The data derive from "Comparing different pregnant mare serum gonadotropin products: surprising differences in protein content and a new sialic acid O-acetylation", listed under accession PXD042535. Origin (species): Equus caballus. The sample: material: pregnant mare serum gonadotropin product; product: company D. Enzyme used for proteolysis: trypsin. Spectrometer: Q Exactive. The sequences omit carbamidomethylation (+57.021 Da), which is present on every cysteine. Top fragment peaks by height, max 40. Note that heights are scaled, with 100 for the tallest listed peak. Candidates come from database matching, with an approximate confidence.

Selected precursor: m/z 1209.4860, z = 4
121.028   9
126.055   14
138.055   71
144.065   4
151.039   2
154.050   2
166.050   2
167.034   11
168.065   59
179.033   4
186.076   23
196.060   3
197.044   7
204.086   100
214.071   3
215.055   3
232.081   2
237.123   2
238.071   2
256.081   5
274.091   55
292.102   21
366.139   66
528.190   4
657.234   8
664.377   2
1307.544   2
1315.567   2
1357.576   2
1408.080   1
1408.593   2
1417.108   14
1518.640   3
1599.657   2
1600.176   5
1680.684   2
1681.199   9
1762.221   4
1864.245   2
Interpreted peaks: none made
Possible peptides: unassigned
Neutral mass: 4833.915 Da